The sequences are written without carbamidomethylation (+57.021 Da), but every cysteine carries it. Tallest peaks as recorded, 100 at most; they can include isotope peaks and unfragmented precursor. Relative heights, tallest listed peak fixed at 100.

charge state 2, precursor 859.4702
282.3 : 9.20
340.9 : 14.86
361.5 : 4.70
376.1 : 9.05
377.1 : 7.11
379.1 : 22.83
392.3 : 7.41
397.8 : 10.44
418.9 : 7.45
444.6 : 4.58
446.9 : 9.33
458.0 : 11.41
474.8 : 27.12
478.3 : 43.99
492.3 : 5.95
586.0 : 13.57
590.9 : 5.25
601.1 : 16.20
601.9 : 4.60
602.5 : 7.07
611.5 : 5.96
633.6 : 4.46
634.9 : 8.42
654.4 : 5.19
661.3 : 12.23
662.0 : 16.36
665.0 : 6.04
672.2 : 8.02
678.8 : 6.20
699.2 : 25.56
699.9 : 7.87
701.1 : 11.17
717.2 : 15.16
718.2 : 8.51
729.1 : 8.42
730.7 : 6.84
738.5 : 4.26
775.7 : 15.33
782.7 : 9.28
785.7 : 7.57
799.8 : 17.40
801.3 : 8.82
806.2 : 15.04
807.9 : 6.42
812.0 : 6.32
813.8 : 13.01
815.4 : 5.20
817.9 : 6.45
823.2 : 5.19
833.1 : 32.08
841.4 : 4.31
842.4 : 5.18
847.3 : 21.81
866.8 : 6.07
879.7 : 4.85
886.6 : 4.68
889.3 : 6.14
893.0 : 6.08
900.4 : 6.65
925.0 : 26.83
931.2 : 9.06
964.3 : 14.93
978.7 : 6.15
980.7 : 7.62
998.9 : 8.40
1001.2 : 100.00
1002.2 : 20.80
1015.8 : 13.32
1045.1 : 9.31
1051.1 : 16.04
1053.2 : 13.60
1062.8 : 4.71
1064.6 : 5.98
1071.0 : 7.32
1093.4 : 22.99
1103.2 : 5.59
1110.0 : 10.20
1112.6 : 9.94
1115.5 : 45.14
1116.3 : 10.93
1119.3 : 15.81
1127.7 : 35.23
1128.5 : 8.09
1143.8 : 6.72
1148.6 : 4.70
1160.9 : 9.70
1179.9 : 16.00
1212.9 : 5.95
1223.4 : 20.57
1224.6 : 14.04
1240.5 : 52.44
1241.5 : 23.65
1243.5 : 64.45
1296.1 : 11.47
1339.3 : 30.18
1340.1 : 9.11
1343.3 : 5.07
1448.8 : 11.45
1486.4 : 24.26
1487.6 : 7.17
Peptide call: LFDVQNPELAIVFGR, 0.99
Calculated mass: 1716.9199 Da; Explained intensity: 43%; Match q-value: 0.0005; Protein's organism: Trichococcus patagoniensis; Observed mass: 1716.926 Da; Residues the ladder does not order: L1-D3, P7-L9, F13-R15
Peak labels: 379.1 y3+, 478.3 y4+, 662.0 y6+, 1001.2 y9+, 1115.5 y10+, 1243.5 y11+, 376.1 b3+, 717.2 b6+, 1127.7 b10+, 1240.5 b11+, 1339.3 b12+, 586.0 b5-NH3+, 699.2 b6-H2O+, 1223.4 b11-NH3+, 718.2 b6+ isotope, 1002.2 y9+ isotope, 1116.3 y10+ isotope, 1224.6 b11-NH3+ isotope, 1241.5 b11+ isotope, 1340.1 b12+ isotope

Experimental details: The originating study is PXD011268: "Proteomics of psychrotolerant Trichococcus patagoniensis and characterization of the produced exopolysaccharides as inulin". The sample derives from Trichococcus patagoniensis. Digestion: trypsin. The fragmentation method was CID, and the measurements were made on LTQ Orbitrap. MS2 resolution: low (0.5 m/z tolerance).